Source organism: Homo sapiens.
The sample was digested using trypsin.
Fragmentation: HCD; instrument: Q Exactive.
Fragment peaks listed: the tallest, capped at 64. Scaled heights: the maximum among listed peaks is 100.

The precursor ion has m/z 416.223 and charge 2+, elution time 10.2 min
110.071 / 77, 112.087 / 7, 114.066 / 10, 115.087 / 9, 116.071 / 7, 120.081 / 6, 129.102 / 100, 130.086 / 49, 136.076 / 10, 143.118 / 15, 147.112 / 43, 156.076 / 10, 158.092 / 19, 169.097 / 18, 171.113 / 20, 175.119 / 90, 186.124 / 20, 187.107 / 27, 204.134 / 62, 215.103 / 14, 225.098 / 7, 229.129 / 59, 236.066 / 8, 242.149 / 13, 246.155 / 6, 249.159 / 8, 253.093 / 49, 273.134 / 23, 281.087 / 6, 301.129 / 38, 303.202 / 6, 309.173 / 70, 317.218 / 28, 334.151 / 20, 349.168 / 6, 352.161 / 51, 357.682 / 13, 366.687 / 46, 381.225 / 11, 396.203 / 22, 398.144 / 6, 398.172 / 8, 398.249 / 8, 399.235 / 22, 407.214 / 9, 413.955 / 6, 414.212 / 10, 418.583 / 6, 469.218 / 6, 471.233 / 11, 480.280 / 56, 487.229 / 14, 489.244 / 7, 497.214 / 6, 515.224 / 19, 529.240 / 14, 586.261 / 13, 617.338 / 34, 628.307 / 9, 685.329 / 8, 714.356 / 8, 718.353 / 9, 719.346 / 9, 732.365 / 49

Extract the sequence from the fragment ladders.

A precursor at m/z 416.223 with charge 2+ means a neutral mass of 830.431 Da.

y series (read from the C-terminus; start 19.018, water plus a proton):
y1 147.112: +128.094 = K
y2 204.134: +57.022 = G
y3 317.218: +113.084 = L/I
y4 480.280: +163.062 = Y
y5 617.338: +137.058 = H
y6 732.365: +115.027 = D
Remaining mass between the last y ion and MH+: 99.07 = V

b series, N-terminal residue first, counted from a proton (1.007):
b2 215.103: +214.096 = a mass that would fit D + V
b3 352.161: +137.058 = H
b4 515.224: +163.063 = Y
b5 628.307: +113.083 = L/I
b6 685.329: +57.022 = G
Between the last b ion and the whole peptide (MH+ - H2O): 128.10 = K

The peptide assignment is VDHYLGK, for which the calculated mass is 830.429 Da. Note that the steps do not separate L from I.

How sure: almost certain
What each peak is: 110.071 = imm H | 129.102 = y(1)-H2O | 130.086 = y(1)-NH3 | 136.076 = imm Y | 143.118 = int. LG-CO | 147.112 = y(1) | 171.113 = int. LG | 186.124 = y(2)-H2O | 187.107 = a(2) | 204.134 = y(2) | 215.103 = b(2) | 225.098 = int. DH-CO | 253.093 = int. DH | 273.134 = int. HY-CO | 301.129 = int. HY | 309.173 = y(5)²⁺ | 317.218 = y(3) | 334.151 = b(3)-H2O | 352.161 = b(3) | 357.682 = y(6)-H2O²⁺ | 366.687 = y(6)²⁺ | 407.214 = precursor-H2O²⁺ | 414.212 = int. HYL | 471.233 = int. HYLG | 480.280 = y(4) | 487.229 = a(4) | 497.214 = b(4)-H2O | 515.224 = b(4) | 529.240 = int. DHYL | 617.338 = y(5) | 628.307 = b(5) | 685.329 = b(6) | 714.356 = y(6)-H2O | 732.365 = y(6)